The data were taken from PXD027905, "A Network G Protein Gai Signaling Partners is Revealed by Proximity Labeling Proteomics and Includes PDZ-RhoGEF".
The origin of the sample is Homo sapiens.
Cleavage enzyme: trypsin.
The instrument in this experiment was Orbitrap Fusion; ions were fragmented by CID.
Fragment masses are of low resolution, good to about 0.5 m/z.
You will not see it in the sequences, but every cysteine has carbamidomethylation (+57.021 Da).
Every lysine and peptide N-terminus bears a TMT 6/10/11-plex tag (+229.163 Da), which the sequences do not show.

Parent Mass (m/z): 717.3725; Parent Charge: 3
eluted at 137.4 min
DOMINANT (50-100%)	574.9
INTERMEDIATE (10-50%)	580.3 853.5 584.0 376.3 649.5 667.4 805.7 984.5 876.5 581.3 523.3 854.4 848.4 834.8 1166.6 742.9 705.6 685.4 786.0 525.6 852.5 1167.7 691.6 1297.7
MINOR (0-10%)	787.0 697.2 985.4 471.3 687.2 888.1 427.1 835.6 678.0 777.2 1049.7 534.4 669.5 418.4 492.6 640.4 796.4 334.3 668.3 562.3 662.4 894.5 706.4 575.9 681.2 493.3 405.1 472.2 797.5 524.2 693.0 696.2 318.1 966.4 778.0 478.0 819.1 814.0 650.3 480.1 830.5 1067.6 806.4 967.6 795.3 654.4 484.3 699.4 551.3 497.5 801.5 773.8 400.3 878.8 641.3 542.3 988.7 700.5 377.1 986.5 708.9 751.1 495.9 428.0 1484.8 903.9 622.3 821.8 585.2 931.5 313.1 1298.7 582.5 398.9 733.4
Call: LQSFFGGTVMGESGM[Oxidation]K, 0.99
PTMs: oxidation on M15 | Elemental formula: C89[13C]8H154N20[15N]2O28S2 | Error: +0.2 ppm | Bonds covered: 10 of 15 | Source protein: Integrin alpha-3 (ITGA3, P26006) | Position in protein: 771-786 | Protein's organism: Homo sapiens | Observed mass: 2149.096 Da
Peaks accounted for: y1 at 376.3 | y1 isotope at 377.1 | b2 at 471.3 | y2 at 523.3 | y2 isotope at 524.2 | y8++ at 542.3 | b9-H2O++ at 574.9 | y3 at 580.3 | y3 isotope at 581.3 | b9++ at 584.0 | b10++ at 649.5 | y4 at 667.4 | y4 isotope at 668.3 | b12++ at 742.9 | b13++ at 786.0 | y5 at 796.4 | b14-H2O++ at 805.7 | b5 at 852.5 | y6 at 853.5 | y6 isotope at 854.4 | y7 at 984.5 | y7 isotope at 985.4 | b8 at 1067.6 | b9 at 1166.6 | b9 isotope at 1167.7 | b10 at 1297.7